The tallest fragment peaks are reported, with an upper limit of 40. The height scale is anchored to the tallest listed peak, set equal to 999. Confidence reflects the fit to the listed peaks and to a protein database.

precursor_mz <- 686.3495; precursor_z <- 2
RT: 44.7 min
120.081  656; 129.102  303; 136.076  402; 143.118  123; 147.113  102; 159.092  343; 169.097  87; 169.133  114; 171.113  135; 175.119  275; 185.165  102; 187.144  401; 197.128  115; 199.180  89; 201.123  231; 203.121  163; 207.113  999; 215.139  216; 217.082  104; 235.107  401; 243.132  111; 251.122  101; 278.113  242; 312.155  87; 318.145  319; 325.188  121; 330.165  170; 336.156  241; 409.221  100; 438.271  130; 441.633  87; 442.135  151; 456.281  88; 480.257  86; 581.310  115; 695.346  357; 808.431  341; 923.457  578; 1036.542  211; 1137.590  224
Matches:
1. SFTLDINTAYAR (99%)
Matched intensity: 68%
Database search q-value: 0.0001
Source protein: MICOS complex subunit Mic60 (Immt, Q8CAQ8)
Measured neutral mass: 1370.684 Da
Specificity: one end was not made by the enzyme
Peak annotations: 120.081 imm. F | 136.076 imm. Y | 175.119 y(1) | 187.144 int(TL-CO) | 197.128 int(TL-H2O) | 207.113 a(2) | 215.139 int(TL) | 235.107 b(2) | 312.155 int(TLD-H2O) | 318.145 b(3)-H2O | 330.165 int(TLD) | 336.156 b(3) | 409.221 y(3) | 480.257 y(4) | 581.310 y(5) | 695.346 y(6) | 808.431 y(7) | 923.457 y(8) | 1036.542 y(9) | 1137.590 y(10)

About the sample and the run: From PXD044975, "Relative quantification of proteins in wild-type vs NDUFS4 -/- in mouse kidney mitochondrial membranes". Species sampled: Mus musculus. Conditions of this sample: material: kidney mitochondrial membranes; genotype: Ndufs4 knockout (-/-); health: Leigh syndrome model; time: age 4-5 weeks. Enzyme: trypsin. Data were collected with HCD fragmentation on Q Exactive HF.